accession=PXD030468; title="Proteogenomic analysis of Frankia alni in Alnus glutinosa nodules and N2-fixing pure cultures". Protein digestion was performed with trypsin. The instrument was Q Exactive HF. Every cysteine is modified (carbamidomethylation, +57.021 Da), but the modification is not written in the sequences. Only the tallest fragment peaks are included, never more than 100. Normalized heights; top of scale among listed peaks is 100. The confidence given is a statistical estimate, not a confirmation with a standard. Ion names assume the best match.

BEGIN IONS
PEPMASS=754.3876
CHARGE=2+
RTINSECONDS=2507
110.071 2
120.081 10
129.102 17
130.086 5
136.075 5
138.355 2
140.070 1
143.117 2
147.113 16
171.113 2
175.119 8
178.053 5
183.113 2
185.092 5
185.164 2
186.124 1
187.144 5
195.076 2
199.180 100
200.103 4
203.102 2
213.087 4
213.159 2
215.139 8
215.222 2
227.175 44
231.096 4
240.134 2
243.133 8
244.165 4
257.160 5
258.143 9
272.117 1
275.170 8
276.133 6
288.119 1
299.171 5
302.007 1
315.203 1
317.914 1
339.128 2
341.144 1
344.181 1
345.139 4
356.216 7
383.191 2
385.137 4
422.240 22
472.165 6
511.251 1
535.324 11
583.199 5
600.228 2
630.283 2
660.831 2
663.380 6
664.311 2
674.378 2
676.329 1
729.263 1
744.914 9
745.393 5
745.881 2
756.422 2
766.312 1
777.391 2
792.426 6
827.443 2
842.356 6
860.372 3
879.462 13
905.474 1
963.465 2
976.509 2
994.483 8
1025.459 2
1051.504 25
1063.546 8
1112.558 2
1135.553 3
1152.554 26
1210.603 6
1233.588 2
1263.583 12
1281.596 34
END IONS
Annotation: [(147.11, "y(1)"), (275.17, "y(2)"), (422.24, "y(3)"), (535.32, "y(4)"), (663.38, "y(5)"), (792.43, "y(6)"), (879.46, "y(7)"), (994.48, "y(8)"), (1051.50, "y(9)"), (1152.55, "y(10)"), (1281.60, "y(11)"), (227.18, "b(2)"), (356.22, "b(3)"), (1233.59, "b(11)"), (129.10, "y(1)-H2O"), (130.09, "y(1)-NH3"), (257.16, "y(2)-H2O"), (258.14, "y(2)-NH3"), (1263.58, "y(11)-H2O"), (199.18, "a(2)"), (745.88, "prec-NH3²⁺"), (203.10, "internal ET-CO"), (213.09, "internal ET-H2O"), (215.14, "internal IE-CO"), (231.10, "internal ET"), (243.13, "internal IE"), (276.13, "internal FQ"), (288.12, "internal ETG"), (344.18, "internal IET"), (345.14, "internal SEQ"), (120.08, "Imm-F")]
Putative peptide: LIETGDSEQIFQK - very high, 99%
Modifications: none; Formula: C66H106N16O24; Monoisotopic mass: 1506.7566 Da; Mass error: +2.7 ppm; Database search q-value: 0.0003